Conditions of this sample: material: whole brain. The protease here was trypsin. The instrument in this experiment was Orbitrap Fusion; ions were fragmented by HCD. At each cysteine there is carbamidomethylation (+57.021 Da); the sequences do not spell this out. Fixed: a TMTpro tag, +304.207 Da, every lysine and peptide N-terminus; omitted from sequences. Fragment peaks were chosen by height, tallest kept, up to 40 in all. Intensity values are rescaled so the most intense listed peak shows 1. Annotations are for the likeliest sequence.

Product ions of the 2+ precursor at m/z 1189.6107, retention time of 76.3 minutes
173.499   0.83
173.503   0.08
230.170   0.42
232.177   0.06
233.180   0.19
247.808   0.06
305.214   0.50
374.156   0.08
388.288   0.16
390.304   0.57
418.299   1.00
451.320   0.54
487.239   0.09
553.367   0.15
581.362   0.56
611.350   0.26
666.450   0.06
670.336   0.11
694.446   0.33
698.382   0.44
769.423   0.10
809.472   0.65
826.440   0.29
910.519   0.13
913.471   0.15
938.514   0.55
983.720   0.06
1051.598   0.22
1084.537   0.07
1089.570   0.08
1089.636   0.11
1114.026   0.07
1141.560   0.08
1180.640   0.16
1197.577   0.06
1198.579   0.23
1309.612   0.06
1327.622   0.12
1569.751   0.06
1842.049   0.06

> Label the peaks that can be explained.
| m/z | ion |
|---|---|
| 451.320 | y(1) +K |
| 611.350 | y(2) +C |
| 698.382 | y(3) +S |
| 769.423 | y(4) +A |
| 826.440 | y(5) +G |
| 913.471 | y(6) +S |
| 1084.537 | y(8) +GN |
| 1141.560 | y(9) +G |
| 1198.579 | y(10) +G |
| 1327.622 | y(11) +E |
| 1569.751 | y(13) +EL |
| 418.299 | b(1) +L |
| 581.362 | b(2) +Y |
| 694.446 | b(3) +L |
| 809.472 | b(4) +D |
| 938.514 | b(5) +E |
| 1051.598 | b(6) +L |
| 1180.640 | b(7) +E |
| 1309.612 | y(11)-H2O |
| 390.304 | a(1) |
| 553.367 | a(2) |
| 666.450 | a(3) |
| 910.519 | a(5) |
| 305.214 | intact tag |

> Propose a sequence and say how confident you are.
1. LYLDELEGGGNSGASCK	99%